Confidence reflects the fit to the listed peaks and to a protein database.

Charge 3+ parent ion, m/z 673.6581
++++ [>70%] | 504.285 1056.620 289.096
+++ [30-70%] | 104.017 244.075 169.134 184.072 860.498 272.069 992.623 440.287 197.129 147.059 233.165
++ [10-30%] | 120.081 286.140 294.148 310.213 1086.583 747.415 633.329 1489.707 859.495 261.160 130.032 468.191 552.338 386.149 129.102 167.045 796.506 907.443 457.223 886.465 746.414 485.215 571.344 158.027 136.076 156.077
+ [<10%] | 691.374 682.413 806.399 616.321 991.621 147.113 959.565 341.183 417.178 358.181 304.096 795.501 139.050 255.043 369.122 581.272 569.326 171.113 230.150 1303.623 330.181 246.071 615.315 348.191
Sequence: IGDMIWTASHTN[+0.9840]GSSAITR (90%)
PTMs: deamidation on N12
Chemical formula: C85H135N25O30S
Explained intensity: 7%
Cleavages seen: 8 of 18
Species: Bacillus subtilis
Peak annotations: 691.374: y7+ | 806.399: y8+ +N[+0.9840] | 907.443: y9+ +T | 1303.623: y13+ | 1489.707: y14+ +W | 171.113: b2+ +IG | 286.140: b3+ +D | 417.178: b4+ +M

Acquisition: Taxon: Bacillus subtilis subsp. subtilis str. 168. Sample details: strain: 168. Enzyme: trypsin. Recorded on Q Exactive.